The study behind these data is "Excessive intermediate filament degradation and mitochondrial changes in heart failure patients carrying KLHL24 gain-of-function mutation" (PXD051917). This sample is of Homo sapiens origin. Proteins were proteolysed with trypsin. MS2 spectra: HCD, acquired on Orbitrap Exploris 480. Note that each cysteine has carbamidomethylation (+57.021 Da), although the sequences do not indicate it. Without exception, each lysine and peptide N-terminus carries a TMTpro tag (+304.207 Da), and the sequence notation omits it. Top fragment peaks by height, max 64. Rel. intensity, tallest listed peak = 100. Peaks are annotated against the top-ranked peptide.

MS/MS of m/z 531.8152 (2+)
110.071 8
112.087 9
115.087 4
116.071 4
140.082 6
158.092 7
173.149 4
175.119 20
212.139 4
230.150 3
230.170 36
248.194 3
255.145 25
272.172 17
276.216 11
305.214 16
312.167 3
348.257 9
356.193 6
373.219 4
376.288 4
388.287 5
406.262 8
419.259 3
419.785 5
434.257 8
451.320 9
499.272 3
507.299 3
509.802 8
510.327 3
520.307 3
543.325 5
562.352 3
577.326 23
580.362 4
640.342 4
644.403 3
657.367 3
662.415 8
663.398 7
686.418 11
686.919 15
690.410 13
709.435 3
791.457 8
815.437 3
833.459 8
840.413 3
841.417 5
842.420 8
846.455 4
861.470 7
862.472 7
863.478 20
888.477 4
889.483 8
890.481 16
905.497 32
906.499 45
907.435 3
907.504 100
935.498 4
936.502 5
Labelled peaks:
mz,ion
175.12,y1
272.17,y2
373.22,y3
543.33,y5
657.37,y6
406.26,b1
520.31,b2
577.33,b3
690.41,b4
791.46,b5
158.09,y1-NH3
255.15,y2-NH3
356.19,y3-NH3
640.34,y6-NH3
662.42,a4
112.09,immonium R-NH3
305.21,tag ion
Call: TNGITPR - secure
Theoretical neutral mass: 1061.6154 Da
Precursor mass error: +0.4 ppm
Intensity explained: 27%